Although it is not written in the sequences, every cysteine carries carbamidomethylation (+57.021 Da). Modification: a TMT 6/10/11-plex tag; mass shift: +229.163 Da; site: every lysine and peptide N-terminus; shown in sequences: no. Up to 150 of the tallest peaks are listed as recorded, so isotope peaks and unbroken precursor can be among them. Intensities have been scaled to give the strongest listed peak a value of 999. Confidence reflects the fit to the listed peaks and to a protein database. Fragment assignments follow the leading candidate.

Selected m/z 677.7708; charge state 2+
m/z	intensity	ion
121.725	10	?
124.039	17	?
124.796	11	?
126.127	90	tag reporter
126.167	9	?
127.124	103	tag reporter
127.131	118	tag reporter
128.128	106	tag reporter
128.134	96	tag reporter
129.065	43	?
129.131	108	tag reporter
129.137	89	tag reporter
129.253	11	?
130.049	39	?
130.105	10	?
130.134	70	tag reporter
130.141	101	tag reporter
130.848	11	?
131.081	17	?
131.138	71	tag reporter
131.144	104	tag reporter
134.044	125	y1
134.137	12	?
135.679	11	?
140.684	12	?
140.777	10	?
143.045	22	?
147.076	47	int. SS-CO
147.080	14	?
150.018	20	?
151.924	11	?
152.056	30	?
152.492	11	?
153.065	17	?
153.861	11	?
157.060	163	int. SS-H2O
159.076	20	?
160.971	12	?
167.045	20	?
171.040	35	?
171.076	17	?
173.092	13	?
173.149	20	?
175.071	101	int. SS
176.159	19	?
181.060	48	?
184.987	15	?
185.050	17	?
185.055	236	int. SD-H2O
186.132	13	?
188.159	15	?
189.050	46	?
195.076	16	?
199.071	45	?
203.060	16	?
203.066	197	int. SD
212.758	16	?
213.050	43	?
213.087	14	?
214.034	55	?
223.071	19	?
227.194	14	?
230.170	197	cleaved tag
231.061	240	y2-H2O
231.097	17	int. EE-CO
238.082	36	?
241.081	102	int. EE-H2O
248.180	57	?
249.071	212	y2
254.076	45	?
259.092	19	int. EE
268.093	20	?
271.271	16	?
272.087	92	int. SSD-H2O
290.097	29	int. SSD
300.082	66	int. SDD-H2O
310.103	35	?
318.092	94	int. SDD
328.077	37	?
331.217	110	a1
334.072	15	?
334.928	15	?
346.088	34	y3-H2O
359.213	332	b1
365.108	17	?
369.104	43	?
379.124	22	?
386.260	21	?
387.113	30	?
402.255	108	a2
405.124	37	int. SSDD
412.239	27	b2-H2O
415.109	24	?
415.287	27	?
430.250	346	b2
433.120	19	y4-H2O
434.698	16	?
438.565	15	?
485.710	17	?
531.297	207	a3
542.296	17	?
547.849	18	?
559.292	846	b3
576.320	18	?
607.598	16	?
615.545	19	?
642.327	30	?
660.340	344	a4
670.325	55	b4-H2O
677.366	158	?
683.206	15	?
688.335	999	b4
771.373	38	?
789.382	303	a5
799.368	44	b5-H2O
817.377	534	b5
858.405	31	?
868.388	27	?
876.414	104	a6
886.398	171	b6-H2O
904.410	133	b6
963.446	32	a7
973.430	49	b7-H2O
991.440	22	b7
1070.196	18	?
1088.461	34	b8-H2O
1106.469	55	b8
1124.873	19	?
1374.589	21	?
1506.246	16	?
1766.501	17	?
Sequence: EAEEESSDDD
Certainty: 99%
Runners-up: nothing close
Formula: C49[13C]4H80N11[15N]O29
Error: +0.9 ppm
Bond coverage: 9 of 9
Neutral mass: 1353.527 Da
Order not shown by the fragments: none

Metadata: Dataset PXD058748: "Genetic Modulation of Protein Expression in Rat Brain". Sample: Rattus norvegicus. Experimental condition: material: whole brain. Proteolytic enzyme: trypsin. Fragmentation: HCD; instrument: Orbitrap Fusion.